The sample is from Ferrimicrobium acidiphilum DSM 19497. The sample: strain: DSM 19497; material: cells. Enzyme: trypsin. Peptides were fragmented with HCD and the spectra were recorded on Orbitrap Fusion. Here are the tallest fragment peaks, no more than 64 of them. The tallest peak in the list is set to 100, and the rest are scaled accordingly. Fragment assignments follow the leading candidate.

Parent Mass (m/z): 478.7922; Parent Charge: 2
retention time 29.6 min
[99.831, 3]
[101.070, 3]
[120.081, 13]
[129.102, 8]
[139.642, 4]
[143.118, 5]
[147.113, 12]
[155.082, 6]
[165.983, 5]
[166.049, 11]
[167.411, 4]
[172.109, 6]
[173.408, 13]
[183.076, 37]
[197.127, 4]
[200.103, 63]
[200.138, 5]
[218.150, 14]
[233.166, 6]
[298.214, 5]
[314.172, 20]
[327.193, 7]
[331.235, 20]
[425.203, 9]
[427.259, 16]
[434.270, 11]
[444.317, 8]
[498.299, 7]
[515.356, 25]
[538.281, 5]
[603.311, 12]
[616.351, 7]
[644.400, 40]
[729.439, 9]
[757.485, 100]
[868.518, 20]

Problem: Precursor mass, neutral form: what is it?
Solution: 955.570 Da = 2 × (m/z − 1.00728).

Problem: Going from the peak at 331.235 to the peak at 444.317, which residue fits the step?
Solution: A difference of 113.082 is observed; it matches leucine or isoleucine (L/I), residue mass 113.084.

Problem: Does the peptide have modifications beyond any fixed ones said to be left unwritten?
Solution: The answer is no.

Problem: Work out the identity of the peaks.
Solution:
147.113	y1
218.150	y2
331.235	y3
444.317	y4
515.356	y5
644.400	y6
757.485	y7
200.103	b2
129.102	y1-H2O
200.138	y2-H2O
868.518	y8-NH3
434.270	y8-H2O++
183.076	b2-NH3
425.203	b4-NH3
172.109	a2
298.214	ALL internal
314.172	LEA internal
427.259	LEAL internal
101.070	Q immonium

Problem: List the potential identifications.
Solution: AQLEALLAK
Estimated confidence: 99%
Not ruled out: none

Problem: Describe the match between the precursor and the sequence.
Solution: Error in ppm: -0.4 (calculated m/z 478.7924).